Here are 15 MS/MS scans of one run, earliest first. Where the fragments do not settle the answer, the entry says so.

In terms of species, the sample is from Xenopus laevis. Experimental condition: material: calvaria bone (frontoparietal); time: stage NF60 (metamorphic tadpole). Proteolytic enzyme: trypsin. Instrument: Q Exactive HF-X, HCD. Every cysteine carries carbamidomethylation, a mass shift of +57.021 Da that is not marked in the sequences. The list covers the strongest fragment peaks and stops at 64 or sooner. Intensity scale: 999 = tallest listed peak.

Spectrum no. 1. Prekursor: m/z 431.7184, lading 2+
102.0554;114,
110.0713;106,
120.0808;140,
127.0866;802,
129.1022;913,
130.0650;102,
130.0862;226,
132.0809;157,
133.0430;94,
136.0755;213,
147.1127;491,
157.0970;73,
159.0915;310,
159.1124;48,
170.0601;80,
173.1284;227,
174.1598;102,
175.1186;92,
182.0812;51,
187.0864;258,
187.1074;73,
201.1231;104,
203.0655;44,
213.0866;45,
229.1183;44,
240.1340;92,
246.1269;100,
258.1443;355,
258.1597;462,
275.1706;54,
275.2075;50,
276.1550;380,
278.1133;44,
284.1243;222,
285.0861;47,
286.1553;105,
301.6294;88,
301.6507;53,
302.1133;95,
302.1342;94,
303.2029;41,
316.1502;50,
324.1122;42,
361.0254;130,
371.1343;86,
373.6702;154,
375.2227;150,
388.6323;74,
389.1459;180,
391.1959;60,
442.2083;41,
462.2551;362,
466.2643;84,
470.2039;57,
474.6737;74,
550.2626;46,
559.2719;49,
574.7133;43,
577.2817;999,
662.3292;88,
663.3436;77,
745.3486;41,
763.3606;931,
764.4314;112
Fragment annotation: 147.1127: y1, 276.1550: y2, 375.2227: y3, 462.2551: y4, 577.2817: y5, 763.3606: y6, 286.1553: b2, 129.1022: y1-18, 130.0862: y1-17, 258.1443: y2-18, 559.2719: y5-18, 745.3486: y6-18, 373.6702: y6-17(2+), 470.2039: b4-18, 258.1597: a2, 159.1124: internal-SV-28, 187.1074: internal-SV, 201.1231: internal-VE-28, 203.0655: internal-DS, 229.1183: internal-VE, 284.1243: internal-DSV-18, 302.1133: internal-WD, 302.1342: internal-DSV, 316.1502: internal-SVE, 371.1343: internal-WDS-18, 389.1459: internal-WDS, 102.0554: E immonium, 159.0915: W immonium
Candidate peptides:
1) VWDSVEK (confidence 98%)
Theoretical neutral mass: 861.4232 Da
Order not shown by the fragments: none

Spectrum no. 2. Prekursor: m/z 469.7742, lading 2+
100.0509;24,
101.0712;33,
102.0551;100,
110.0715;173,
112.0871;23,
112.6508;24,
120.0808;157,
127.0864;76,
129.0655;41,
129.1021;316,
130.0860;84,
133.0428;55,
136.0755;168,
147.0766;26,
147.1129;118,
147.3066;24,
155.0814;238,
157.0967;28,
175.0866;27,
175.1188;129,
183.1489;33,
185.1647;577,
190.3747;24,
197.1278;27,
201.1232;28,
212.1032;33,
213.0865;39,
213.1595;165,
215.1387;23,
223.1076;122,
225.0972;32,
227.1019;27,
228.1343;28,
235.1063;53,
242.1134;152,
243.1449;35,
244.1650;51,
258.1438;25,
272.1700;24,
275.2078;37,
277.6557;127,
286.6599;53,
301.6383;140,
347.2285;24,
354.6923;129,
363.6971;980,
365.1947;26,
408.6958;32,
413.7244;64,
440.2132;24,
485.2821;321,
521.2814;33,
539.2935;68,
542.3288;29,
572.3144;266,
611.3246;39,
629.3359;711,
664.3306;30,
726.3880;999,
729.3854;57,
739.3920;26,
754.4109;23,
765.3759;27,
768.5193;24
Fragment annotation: 175.1188: y1, 485.2821: y4, 243.1449: y4(2+), 572.3144: y5, 286.6599: y5(2+), 629.3359: y6, 726.3880: y7, 363.6971: y7(2+), 213.1595: b2, 277.6557: y5-18(2+), 611.3246: y6-18, 354.6923: y7-18(2+), 185.1647: a2, 127.0864: internal-PG-28, 155.0814: internal-PG, 212.1032: internal-PN, 242.1134: internal-PGS, 112.0871: R-17 immonium
Candidate peptides:
1) VLPGSPNVR (confidence 80%)

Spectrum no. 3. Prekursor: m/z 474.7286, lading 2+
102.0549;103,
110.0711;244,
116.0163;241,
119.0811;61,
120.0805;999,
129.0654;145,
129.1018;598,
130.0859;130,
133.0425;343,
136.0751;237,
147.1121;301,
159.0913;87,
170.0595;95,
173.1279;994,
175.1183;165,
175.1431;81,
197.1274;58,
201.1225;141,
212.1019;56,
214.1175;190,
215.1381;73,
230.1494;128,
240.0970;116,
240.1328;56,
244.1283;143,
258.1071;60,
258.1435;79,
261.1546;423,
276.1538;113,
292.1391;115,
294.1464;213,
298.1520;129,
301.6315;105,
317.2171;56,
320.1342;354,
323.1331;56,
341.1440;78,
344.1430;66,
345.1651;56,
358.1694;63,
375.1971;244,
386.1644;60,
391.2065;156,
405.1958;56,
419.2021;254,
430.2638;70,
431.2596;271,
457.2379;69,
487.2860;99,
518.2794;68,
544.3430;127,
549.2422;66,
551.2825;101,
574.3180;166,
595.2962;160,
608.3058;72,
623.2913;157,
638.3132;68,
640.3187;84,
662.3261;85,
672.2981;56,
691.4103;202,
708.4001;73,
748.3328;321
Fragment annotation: 147.1121: y1, 276.1538: y2, 405.1958: y3, 518.2794: y4, 748.3328: y6, 201.1225: b2, 129.1018: y1-18, 130.0859: y1-17, 258.1435: y2-18, 173.1279: a2, 344.1430: internal-IDD, 102.0549: E immonium
Candidate peptides:
1) SIDDLEEK (confidence 85%)
Theoretical neutral mass: 947.4448 Da
Order not shown by the fragments: S1-I2

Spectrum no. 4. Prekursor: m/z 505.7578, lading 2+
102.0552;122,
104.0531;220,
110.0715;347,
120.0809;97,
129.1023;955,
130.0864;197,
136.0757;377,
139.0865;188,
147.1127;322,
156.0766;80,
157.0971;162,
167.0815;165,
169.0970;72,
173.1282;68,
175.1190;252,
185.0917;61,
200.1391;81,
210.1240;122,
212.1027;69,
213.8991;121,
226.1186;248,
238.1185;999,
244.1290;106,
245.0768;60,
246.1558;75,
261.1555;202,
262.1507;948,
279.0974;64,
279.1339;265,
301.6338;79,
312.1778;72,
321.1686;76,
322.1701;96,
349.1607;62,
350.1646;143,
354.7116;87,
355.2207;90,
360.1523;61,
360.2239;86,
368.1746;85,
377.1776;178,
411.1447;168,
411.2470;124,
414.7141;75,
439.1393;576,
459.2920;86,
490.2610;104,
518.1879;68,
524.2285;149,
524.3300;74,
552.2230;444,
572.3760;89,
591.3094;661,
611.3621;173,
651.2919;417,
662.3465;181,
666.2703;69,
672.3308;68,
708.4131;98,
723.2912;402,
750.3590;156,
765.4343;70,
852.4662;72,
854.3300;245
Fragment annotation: none made
Candidate peptides: unidentified

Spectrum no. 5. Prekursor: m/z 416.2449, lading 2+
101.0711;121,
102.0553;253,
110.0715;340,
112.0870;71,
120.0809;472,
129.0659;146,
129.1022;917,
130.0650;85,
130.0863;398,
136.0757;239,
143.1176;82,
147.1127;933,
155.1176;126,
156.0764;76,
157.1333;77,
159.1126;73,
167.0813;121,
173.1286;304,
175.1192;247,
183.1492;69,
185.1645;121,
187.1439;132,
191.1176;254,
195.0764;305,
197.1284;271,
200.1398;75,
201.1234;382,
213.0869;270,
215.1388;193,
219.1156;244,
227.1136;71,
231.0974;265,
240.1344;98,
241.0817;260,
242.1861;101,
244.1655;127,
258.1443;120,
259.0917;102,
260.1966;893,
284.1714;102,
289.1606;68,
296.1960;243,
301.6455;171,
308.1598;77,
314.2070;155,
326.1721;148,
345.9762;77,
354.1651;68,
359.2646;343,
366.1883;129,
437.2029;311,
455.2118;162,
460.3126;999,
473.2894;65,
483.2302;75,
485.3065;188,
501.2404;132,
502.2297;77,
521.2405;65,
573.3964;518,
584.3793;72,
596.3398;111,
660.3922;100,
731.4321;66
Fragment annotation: 147.1127: y1, 260.1966: y2, 359.2646: y3, 460.3126: y4, 573.3964: y5, 259.0917: b2, 129.1022: y1-18, 130.0863: y1-17, 242.1861: y2-18, 241.0817: b2-18, 354.1651: b3-18, 455.2118: b4-18, 102.0553: a1, 231.0974: a2, 296.1960: internal-ITV-18, 314.2070: internal-ITV
Candidate peptides:
1) EEITVIK (confidence 90%)
Theoretical neutral mass: 830.4749 Da
Order not shown by the fragments: none

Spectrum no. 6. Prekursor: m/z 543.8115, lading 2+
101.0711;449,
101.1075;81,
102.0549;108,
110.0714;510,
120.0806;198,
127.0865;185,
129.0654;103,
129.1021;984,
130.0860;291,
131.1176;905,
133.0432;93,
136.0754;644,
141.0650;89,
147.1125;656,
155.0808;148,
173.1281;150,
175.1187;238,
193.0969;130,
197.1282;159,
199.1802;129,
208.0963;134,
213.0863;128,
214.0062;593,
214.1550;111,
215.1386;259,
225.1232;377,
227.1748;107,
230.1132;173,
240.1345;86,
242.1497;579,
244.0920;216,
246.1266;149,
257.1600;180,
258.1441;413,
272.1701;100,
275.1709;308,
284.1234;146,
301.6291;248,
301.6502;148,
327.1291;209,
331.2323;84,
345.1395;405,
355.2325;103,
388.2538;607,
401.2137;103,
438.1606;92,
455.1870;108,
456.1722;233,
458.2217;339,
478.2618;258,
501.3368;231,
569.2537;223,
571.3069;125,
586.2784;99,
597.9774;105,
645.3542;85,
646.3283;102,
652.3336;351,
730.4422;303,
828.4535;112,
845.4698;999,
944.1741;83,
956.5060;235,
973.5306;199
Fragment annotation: 147.1125: y1, 275.1709: y2, 388.2538: y3, 501.3368: y4, 730.4422: y6, 845.4698: y7, 973.5306: y8, 242.1497: b2, 458.2217: b4, 586.2784: b5, 129.1021: y1-18, 130.0860: y1-17, 257.1600: y2-18, 258.1441: y2-17, 828.4535: y7-17, 956.5060: y8-17, 478.2618: y8-18(2+), 225.1232: b2-17, 569.2537: b5-17, 214.1550: a2, 327.1291: internal-QDT-18, 345.1395: internal-QDT, 355.2325: internal-QIL, 101.0711: Q immonium, 101.1075: K immonium
Candidate peptides:
1) LQDTQILQK (confidence 99%)
Theoretical neutral mass: 1085.6081 Da
Organism: Xenopus laevis
Order not shown by the fragments: none

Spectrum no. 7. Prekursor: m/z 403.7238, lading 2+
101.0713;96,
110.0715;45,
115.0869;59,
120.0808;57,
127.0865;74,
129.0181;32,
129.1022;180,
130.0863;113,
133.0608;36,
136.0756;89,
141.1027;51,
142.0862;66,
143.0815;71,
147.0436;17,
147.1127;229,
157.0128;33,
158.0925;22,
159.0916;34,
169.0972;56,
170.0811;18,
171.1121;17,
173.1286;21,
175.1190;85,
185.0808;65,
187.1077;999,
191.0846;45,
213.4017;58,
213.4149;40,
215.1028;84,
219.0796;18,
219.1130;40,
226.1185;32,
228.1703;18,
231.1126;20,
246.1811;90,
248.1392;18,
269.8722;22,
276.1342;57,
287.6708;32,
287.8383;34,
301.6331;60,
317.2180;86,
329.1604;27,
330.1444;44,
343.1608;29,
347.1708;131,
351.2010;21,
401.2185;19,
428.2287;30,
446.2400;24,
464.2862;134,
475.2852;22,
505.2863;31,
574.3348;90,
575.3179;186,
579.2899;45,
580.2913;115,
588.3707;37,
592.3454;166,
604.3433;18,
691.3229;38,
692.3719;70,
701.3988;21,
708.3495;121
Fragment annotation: 147.1127: y1, 246.1811: y2, 317.2180: y3, 464.2862: y4, 592.3454: y5, 215.1028: b2, 343.1608: b3, 129.1022: y1-18, 130.0863: y1-17, 228.1703: y2-18, 575.3179: y5-17, 187.1077: a2, 171.1121: internal-AV, 219.1130: internal-FA, 248.1392: internal-QF-28, 276.1342: internal-QF, 347.1708: internal-QFA, 446.2400: internal-VQFA, 101.0713: Q immonium, 120.0808: F immonium
Candidate peptides:
1) DVQFAVK (confidence 85%)
Theoretical neutral mass: 805.4334 Da
Order not shown by the fragments: D1-V2

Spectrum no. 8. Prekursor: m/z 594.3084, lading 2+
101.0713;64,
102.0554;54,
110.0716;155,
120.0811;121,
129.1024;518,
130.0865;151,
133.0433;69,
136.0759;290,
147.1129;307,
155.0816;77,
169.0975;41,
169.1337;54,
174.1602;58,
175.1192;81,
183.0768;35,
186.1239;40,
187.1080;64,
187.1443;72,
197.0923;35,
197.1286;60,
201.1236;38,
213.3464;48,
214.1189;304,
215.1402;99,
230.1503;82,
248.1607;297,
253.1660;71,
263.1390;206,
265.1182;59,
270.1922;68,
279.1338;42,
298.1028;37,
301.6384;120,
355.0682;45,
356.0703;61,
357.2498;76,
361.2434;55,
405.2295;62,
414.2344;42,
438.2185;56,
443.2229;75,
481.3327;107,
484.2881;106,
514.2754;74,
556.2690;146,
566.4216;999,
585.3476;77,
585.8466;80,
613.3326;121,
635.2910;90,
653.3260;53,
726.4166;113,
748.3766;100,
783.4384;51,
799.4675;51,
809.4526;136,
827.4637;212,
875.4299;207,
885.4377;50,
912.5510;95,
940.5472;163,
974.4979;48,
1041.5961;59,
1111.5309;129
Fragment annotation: 147.1129: y1, 875.4299: y8, 438.2185: y8(2+), 974.4979: y9, 214.1189: b2, 129.1024: y1-18, 130.0865: y1-17, 197.0923: b2-17, 186.1239: a2, 101.0713: Q immonium
Candidate peptides:
1) VNVPGSMDQLK (confidence 65%)
Another precursor seems to contribute: QADVSGIPEHLSNCVR, charge 3, m/z 594.63; its peaks: 175.1192: y1, 635.2910: y5, 748.3766: y6, 885.4377: y7, 1111.5309: y9

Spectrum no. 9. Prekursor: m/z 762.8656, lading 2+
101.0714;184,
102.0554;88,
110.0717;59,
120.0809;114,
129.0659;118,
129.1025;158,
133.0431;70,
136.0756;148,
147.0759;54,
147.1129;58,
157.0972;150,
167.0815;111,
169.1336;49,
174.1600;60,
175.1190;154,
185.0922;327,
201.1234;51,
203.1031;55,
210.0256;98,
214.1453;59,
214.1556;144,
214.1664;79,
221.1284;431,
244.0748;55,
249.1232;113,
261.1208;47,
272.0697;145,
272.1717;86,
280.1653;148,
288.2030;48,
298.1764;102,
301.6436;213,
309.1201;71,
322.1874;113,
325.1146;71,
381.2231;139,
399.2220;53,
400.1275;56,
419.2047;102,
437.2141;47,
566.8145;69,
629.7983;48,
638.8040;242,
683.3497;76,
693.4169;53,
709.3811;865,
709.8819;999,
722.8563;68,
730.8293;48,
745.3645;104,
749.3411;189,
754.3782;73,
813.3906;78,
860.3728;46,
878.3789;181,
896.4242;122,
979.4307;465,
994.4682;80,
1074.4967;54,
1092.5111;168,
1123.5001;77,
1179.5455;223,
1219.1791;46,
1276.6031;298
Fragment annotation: 175.1190: y1, 749.3411: y6, 878.3789: y7, 979.4307: y8, 1092.5111: y9, 1179.5455: y10, 1276.6031: y11, 638.8040: y11(2+), 249.1232: b2, 860.3728: y7-18, 1074.4967: y9-18, 629.7983: y11-18(2+), 221.1284: a2, 280.1653: internal-PSI-18, 298.1764: internal-PSI, 399.2220: internal-PSIT, 101.0714: Q immonium, 102.0554: E immonium, 120.0809: F immonium
Candidate peptides:
1) TFPSITESEETQR (confidence 95%)
Theoretical neutral mass: 1523.7104 Da
Order not shown by the fragments: T1-F2, S8-Q12

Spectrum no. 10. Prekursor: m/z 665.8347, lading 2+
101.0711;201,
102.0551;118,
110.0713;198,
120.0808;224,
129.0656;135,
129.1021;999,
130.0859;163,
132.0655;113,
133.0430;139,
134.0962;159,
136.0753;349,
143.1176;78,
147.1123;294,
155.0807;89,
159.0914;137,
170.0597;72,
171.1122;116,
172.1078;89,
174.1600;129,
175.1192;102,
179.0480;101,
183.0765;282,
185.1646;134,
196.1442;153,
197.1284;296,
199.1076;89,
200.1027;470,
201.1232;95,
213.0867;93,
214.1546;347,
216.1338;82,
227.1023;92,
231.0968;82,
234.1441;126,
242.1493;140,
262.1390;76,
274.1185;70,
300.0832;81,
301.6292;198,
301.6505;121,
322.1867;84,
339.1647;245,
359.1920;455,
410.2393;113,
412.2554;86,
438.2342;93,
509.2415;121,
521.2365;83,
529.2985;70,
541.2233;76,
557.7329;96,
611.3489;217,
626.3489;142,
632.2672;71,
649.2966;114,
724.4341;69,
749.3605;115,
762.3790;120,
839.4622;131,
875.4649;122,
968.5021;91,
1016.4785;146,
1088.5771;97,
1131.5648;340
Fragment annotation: 147.1123: y1, 262.1390: y2, 359.1920: y3, 529.2985: y5, 626.3489: y6, 242.1493: b2, 129.1021: y1-18, 130.0859: y1-17, 541.2233: b5-17, 101.0711: a1, 214.1546: a2, 120.0808: F immonium
Candidate peptides:
1) QISNDFPGIPDK (confidence 90%)
Theoretical neutral mass: 1329.6565 Da
Order not shown by the fragments: Q1-I2, S3-F6, G8-I9
Another precursor seems to contribute: QLNVLIQENMK, charge 2, m/z 665.36; its peaks: 521.2365: y4, 649.2966: y5, 762.3790: y6, 875.4649: y7, 1088.5771: y9

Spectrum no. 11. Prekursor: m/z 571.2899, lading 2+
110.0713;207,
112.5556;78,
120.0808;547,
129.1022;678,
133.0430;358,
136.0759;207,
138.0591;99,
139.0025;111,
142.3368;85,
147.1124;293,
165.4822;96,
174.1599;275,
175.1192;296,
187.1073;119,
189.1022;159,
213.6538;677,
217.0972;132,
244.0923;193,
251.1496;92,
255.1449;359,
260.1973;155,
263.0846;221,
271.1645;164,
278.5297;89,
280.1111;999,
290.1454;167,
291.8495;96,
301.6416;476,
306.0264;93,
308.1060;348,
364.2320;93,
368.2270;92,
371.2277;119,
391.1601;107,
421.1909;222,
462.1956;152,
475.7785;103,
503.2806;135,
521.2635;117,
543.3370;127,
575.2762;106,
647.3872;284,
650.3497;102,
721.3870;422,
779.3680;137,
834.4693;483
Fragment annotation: 147.1124: y1, 260.1973: y2, 503.2806: y4, 650.3497: y5, 721.3870: y6, 834.4693: y7, 308.1060: b2, 421.1909: b3, 129.1022: y1-18, 371.2277: y3-18, 133.0430: a1, 280.1111: a2, 391.1601: internal-FNE, 462.1956: internal-AFNE, 120.0808: F immonium
Candidate peptides:
1) CFLAFNELK (confidence 95%)
Theoretical neutral mass: 1140.5638 Da
Organism: Xenopus laevis
Order not shown by the fragments: C1-F2, N6-E7

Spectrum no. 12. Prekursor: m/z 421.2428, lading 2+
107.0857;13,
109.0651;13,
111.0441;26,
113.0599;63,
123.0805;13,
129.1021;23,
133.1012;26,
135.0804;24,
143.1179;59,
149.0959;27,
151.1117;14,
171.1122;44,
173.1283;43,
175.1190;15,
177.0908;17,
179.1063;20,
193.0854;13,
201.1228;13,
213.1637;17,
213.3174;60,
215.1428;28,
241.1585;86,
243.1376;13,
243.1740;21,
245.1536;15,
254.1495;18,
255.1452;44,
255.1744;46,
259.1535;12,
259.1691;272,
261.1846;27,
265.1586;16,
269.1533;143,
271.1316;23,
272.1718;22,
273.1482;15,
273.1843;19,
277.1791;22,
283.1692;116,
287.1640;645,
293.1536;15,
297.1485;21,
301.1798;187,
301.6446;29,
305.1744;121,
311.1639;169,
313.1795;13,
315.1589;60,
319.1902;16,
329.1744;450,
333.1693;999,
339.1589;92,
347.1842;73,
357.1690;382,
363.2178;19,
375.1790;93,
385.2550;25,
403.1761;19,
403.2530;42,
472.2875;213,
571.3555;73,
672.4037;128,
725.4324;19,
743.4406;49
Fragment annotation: none made
Candidate peptides: no peptide assigned
Several fragments fit a peptide of similar m/z: VATVSLPR, charge 2, m/z 421.76; its peaks: 171.1122: b2, 175.1190: y1, 272.1718: y2, 385.2550: y3, 472.2875: y4, 571.3555: y5, 672.4037: y6, 743.4406: y7

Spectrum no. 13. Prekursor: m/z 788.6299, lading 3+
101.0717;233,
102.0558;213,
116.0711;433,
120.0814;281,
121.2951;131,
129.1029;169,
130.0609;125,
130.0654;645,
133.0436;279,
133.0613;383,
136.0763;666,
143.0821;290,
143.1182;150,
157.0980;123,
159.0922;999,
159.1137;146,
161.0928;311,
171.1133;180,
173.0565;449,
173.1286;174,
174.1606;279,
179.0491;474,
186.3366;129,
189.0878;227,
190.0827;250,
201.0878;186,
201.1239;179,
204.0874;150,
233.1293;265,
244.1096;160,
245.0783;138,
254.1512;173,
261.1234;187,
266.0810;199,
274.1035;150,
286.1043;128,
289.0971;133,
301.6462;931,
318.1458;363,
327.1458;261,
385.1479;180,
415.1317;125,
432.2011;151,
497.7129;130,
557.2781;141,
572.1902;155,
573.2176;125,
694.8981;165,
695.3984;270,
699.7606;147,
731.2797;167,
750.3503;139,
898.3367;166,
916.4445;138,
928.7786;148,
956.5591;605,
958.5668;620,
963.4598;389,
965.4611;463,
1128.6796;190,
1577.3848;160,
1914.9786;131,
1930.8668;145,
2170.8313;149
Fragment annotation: none made
Candidate peptides: unknown

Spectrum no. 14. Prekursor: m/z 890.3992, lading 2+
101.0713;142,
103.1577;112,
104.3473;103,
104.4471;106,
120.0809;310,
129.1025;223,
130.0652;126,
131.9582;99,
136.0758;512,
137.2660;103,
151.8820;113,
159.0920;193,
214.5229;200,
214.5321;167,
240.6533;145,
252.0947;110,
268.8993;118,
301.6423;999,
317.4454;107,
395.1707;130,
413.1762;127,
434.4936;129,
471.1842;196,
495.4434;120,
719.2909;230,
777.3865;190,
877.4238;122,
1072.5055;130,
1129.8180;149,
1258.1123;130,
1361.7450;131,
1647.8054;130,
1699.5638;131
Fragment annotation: none made
Candidate peptides: unidentified

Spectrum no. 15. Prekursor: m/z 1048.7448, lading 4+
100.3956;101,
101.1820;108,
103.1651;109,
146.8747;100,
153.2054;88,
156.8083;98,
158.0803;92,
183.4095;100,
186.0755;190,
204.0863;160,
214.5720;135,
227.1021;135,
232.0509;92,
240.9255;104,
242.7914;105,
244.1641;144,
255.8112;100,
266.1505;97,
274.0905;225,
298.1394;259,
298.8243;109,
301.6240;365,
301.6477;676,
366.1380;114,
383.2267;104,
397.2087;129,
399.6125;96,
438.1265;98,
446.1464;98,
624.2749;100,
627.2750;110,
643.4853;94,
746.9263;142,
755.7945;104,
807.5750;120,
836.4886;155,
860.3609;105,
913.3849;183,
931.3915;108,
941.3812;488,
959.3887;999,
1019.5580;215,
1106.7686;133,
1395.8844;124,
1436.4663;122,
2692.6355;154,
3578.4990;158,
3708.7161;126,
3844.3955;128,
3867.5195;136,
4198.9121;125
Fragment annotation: none made
Candidate peptides: unassigned